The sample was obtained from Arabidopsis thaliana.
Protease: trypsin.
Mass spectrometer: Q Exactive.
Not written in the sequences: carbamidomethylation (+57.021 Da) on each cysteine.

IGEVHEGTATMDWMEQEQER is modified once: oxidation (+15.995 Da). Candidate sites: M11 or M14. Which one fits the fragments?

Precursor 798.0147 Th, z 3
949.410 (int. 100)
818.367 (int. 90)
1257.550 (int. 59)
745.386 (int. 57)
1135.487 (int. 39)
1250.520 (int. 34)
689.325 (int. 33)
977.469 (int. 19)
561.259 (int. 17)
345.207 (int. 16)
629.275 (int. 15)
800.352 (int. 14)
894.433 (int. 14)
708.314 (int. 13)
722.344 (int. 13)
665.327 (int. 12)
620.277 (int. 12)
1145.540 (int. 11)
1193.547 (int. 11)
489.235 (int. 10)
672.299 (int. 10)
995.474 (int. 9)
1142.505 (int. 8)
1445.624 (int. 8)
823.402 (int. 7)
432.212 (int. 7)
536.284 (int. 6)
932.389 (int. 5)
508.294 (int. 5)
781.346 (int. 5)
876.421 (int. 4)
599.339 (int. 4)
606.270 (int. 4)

Agreement with y7 at 949.410, y8 at 1135.487 and b12 at 1257.550 is found for M11 but not for M14. The answer is M11, corresponding to IGEVHEGTATM(ox)DWMEQEQER.

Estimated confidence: 99%
Ions assigned: 432.212 y3, 561.259 y4, 689.325 y5, 818.367 y6, 949.410 y7, 1135.487 y8, 1250.520 y9, 536.284 b5, 665.327 b6, 722.344 b7, 823.402 b8, 894.433 b9, 995.474 b10, 1142.505 b11, 1257.550 b12, 629.275 b12^2, 672.299 y5-NH3, 800.352 y6-H2O, 932.389 y7-NH3, 876.421 b9-H2O, 977.469 b10-H2O, 489.235 b10-H2O^2, 1193.547 b12-CH4SO, 620.277 b12-H2O^2